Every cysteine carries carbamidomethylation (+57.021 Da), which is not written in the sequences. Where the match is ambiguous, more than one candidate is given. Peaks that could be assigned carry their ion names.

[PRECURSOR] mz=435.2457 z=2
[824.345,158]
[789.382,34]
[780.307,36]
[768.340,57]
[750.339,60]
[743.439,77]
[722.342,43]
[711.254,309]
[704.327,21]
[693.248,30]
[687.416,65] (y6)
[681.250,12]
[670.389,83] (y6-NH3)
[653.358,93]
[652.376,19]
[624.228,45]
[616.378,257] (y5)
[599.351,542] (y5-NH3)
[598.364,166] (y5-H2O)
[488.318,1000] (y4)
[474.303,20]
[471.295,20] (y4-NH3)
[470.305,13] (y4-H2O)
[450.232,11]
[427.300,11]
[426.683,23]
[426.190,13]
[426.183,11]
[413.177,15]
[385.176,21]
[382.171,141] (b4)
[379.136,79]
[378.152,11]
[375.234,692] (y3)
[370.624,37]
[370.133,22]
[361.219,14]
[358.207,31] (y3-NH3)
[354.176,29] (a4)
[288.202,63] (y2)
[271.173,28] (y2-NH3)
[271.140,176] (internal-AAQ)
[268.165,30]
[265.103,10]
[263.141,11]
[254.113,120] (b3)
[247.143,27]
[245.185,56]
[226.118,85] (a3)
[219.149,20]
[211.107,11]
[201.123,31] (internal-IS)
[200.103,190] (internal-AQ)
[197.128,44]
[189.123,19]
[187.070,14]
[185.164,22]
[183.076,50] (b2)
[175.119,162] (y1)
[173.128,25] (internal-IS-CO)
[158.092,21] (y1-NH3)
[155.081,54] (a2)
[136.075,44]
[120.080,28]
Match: (-17.03)-QAAQISLR
Probability correct: 99%
Mods: cyclisation to pyroglutamate on the N-terminus
Calculated monoisotopic mass: 868.4767 Da
Cleavages seen: 6 of 7
Organism: Schaalia odontolytica
Stretches of unproven order: Q1-A2

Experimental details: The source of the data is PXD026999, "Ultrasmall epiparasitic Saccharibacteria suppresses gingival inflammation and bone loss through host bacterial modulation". The sample originates from Schaalia odontolytica. Sample conditions: material: cell wall; medium: brain heart infusion (BHI) broth; time: 24 h growth; extract: mutanolysin-released cell wall proteins. The digesting enzyme was trypsin. Data were collected on Orbitrap Fusion.